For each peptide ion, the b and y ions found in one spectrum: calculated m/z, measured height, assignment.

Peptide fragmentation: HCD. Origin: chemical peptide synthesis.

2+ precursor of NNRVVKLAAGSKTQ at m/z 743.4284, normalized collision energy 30
147.076 290 y1
248.124 150 y2
376.219 161 y3
385.194 46 b3
463.251 52 y4
484.263 69 b4
520.273 130 y5
555.823 55 b11++
583.331 173 b5
591.310 130 y6
619.870 999 b12++
662.347 113 y7
670.394 843 b13++
711.426 122 b6
775.431 81 y8
824.510 208 b7
895.547 168 b8
903.526 69 y9
966.584 146 b9
1023.606 75 b10
1110.638 101 b11
1238.733 90 b12

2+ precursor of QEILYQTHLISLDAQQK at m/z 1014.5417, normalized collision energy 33
147.113 147 y1
258.108 990 b2
275.171 368 y2
371.193 999 b3
403.230 118 y3
474.267 789 y4
484.277 289 b4
576.822 59 y10++
589.294 415 y5
620.340 16 b10++
627.346 20 y11++
647.340 103 b5
691.375 15 y12++
702.378 229 y6
772.907 217 y13++
789.410 968 y7
813.430 17 b14++
829.449 145 y14++
876.446 23 b7
877.460 49 b15++
885.991 173 y15++
902.494 610 y8
950.512 81 y16++
1013.505 166 b8
1015.578 423 y9
1126.589 245 b9
1152.637 516 y10
1239.673 180 b10
1253.685 484 y11
1381.743 230 y12
1544.807 236 y13
1554.816 58 b13
1625.853 28 b14
1657.891 84 y14

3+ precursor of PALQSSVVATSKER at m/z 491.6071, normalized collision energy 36
169.097 338 b2
175.119 240 y1
260.148 28 y4++
282.181 116 b3
304.162 61 y2
310.672 97 y5++
346.190 100 y6++
395.725 48 y7++
410.240 198 b4
432.257 108 y3
488.775 20 y9++
497.272 102 b5
519.289 326 y4
532.291 39 y10++
584.304 137 b6
596.320 20 y11++
620.336 586 y5
652.862 9 y12++
683.372 86 b7
691.373 999 y6
782.441 22 b8
790.442 568 y7
889.510 121 y8
976.542 120 y9
1063.574 234 y10
1191.633 29 y11

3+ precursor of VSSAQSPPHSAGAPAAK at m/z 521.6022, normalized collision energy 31
147.113 677 y1
187.108 113 b2
218.150 490 y2
289.187 47 y3
386.240 779 y4
405.217 246 y9++
446.220 199 b9++
453.743 444 y10++
457.277 66 y5
473.235 53 b5
489.736 124 b10++
514.298 393 y6
525.254 84 b11++
553.765 101 b12++
585.336 304 y7
589.283 253 b13++
637.810 65 b14++
657.320 128 b7
672.367 734 y8
708.847 59 b16++
809.426 234 y9
906.479 999 y10
1177.560 80 b13

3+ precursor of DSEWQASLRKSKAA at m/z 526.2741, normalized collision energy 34
161.092 78 y2
203.066 322 b2
289.187 62 y3
330.711 23 y6++
332.109 106 b3
376.219 44 y4
387.253 31 y7++
430.769 222 y8++
466.288 621 y9++
504.314 32 y5
518.188 27 b4
530.317 742 y10++
623.357 999 y11++
660.415 31 y6
687.878 355 y12++
731.394 38 y13++
773.499 28 y7
860.531 106 y8
931.568 220 y9
1059.627 63 y10

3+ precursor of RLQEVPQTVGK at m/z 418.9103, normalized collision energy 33
147.113 348 y1
199.629 27 b3++
204.134 122 y2
270.192 149 b2
303.203 70 y3
315.184 145 y6++
398.251 306 b3
404.250 151 y4
426.240 38 b7++
527.294 999 b4
532.309 55 y5
626.362 107 b5
629.362 426 y6

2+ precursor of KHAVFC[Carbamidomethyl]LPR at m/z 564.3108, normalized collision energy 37
175.119 999 y1
266.161 224 b2
272.172 322 y2
500.263 90 y8++
545.286 151 y4
692.355 290 y5
791.423 386 y6
862.460 637 y7
999.519 162 y8

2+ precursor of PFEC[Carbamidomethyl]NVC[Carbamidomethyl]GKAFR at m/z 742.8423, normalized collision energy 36
175.119 518 y1
245.128 603 b2
374.171 242 b3
393.224 232 y3
534.202 89 b4
578.341 324 y5
620.782 53 y10++
694.316 93 y11++
738.372 999 y6
837.440 431 y7
951.483 460 y8
1111.514 785 y9
1240.556 818 y10
1387.625 360 y11

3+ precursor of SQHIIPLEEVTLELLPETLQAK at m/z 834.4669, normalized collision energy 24
147.113 20 y1
346.208 23 y3
393.721 72 y7++
466.241 30 b4
524.277 53 b9++
573.811 69 b10++
579.325 138 b5
624.335 164 b11++
680.877 37 b12++
745.398 572 b13++
786.436 999 y7
801.940 250 b14++
858.483 75 b15++
899.520 269 y8
918.504 28 b8
1012.604 155 y9
1047.547 47 b9
1141.646 130 y10
1146.615 74 b10
1247.663 27 b11
1254.730 29 y11
1355.778 28 y12